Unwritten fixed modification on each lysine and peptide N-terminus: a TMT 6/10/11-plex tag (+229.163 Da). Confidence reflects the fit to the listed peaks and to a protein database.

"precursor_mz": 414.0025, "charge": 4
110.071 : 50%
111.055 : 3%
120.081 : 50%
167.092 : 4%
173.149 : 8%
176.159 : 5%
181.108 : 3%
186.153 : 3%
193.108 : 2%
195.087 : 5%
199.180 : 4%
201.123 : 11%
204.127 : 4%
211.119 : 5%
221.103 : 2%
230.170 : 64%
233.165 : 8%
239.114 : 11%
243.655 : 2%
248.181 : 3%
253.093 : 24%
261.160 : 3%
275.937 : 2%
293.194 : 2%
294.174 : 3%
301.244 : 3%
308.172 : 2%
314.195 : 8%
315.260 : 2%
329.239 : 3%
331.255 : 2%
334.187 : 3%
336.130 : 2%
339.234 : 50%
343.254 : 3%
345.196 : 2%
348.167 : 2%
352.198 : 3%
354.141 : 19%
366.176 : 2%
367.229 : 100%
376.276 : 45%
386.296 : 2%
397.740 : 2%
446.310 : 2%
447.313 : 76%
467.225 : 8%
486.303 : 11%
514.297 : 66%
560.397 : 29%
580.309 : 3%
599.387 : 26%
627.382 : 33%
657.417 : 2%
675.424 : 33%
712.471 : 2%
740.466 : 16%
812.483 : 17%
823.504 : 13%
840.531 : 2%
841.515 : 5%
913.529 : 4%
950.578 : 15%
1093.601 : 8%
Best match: HFIITHDLAK
Certainty: 99%
PTMs: only the fixed ones | Precursor mass error: -0.4 ppm | Bond coverage: 9 of 9 | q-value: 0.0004 | Observed mass: 1651.981 Da
Fragment matches: 367.229: b1+ | 447.313: y2+ | 514.297: b2+ | 230.170: cleaved tag | 120.081: imm. F | 339.234: a1+ | 110.071: imm. H | 376.276: y1+ | 675.424: y4+ | 627.382: b3+ | 560.397: y3+ | 599.387: a3+ | 253.093: int(HD) | 354.141: int(THD) | 812.483: y5+ | 740.466: b4+ | 823.504: b5-H2O+ | 239.114: int(TH) | 486.303: a2+ | 233.165: int(FI-CO) | 467.225: int(ITHD) | 1093.601: b7+ | 314.195: b3++ | 211.119: int(TH-CO) | 841.515: b5+ | 913.529: y6+ | 352.198: int(ITH) | 261.160: int(FI) | 334.187: int(ITH-H2O) | 712.471: a4+ | 366.176: int(HDL) | 336.130: int(THD-H2O) | 221.103: int(TH-H2O) | 657.417: y4-H2O+ | 397.740: y5-H2O++

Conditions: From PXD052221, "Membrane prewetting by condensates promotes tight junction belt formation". The biological source of the sample is Canis lupus familiaris. Conditions of this sample: strain: MDCK-II. Digest: trypsin. Instrument = Orbitrap Fusion Lumos.